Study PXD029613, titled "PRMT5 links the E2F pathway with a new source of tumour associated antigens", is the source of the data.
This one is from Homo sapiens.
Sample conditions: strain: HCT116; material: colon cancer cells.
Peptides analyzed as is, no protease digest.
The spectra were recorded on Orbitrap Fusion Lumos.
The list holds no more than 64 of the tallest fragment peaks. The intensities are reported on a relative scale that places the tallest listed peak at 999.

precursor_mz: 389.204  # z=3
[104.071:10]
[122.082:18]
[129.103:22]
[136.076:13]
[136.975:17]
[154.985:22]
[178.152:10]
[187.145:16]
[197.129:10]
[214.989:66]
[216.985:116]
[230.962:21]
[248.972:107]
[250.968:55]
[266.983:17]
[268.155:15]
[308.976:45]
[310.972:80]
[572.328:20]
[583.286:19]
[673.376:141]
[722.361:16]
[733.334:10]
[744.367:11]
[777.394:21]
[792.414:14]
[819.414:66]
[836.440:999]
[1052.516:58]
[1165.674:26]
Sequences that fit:
* ITDPRSGRTY	good, 90%
Formula: C49H80N16O17 | Bond coverage: 3 of 9 | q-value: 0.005 | Protein match: Serine/threonine-protein kinase PLK3 (PLK3, Q9H4B4) | Location: 53-62 | Measured neutral mass: 1164.590 Da
Fragment annotation:
- 836.440: y7
- 819.414: y7-NH3
- 1052.516: y9
- 583.286: y5
- 722.361: y6-NH3
- 187.145: a2
- 136.076: immonium Y
- 197.129: b2-H2O